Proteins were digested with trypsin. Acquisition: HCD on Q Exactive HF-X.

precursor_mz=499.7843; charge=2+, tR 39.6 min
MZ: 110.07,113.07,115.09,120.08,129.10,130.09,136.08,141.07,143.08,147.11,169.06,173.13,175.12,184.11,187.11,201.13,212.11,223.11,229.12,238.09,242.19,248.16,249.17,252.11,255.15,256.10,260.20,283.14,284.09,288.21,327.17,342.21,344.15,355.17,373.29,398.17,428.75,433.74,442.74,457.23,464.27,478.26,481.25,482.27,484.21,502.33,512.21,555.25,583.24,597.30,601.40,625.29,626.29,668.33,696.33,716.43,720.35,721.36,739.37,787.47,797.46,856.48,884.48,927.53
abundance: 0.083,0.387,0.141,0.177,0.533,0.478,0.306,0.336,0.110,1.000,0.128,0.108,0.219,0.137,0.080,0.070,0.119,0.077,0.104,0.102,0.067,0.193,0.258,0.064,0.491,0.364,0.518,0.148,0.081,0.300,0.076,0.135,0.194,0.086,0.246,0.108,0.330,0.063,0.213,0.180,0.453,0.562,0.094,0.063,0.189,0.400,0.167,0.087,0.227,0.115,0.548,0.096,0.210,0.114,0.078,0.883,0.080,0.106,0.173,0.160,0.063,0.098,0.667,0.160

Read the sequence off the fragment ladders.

Taking the precursor at m/z 499.7843 with its charge of 2+, we get a neutral mass of 997.554 Da.

With water plus a proton (19.018) as the starting point, the y ladder from the C-terminus reads:
y1 147.11: +128.09 = K
y2 260.20: +113.09 = L/I
y3 373.29: +113.09 = L/I
y4 502.33: +129.04 = E
y5 601.40: +99.07 = V
y6 716.43: +115.03 = D
y7 787.47: +71.04 = A
y8 856.48: +69.01 = S(-18.01)
y9 927.53: +71.05 = A
Remaining mass between the last y ion and MH+: 71.03 = A

b series, N-terminal end first, starting from the mass of a proton (1.007):
b2 143.08: +142.07 = a mass that would fit A + A
b3 212.11: +69.03 = S(-18.01)
b4 283.14: +71.03 = A
b5 398.17: +115.03 = D
b7 626.29: +228.12 = maybe D + L/I, or E + V; order not shown
b8 739.37: +113.08 = L/I
Going from the last b ion to the whole peptide (MH+ minus water): 241.18 = maybe K + L/I; order not shown

For the matched peptide, AAS(-18.01)ADVEIIK, the calculated mass is 997.544 Da. The masses do not tell L from I, so that choice is not read from the ladders.

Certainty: very likely
What each peak is:
y(1) +K: 147.11
y(2) +I: 260.20
y(3) +I: 373.29
y(4) +E: 502.33
y(5) +V: 601.40
y(6) +D: 716.43
y(7) +A: 787.47
y(8) +S(-18.01): 856.48
y(8)^2: 428.75
y(9) +A: 927.53
y(9)^2: 464.27
b(2) +AA: 143.08
b(3) +S(-18.01): 212.11
b(4) +A: 283.14
b(5) +D: 398.17
b(7) +VE: 626.29
b(8) +I: 739.37
y(1)-18: 129.10
y(1)-17: 130.09
y(2)-18: 242.19
b(8)-18: 721.36
a(2): 115.09
a(3): 184.11
a(4): 255.15
internal AS(-18.01)-28: 113.07
internal AS(-18.01): 141.07
internal VE-28: 201.13
internal VE: 229.12
internal S(-18.01)AD-18: 238.09
internal S(-18.01)AD: 256.10
internal VEI: 342.21
internal DVE: 344.15
internal DVEI: 457.23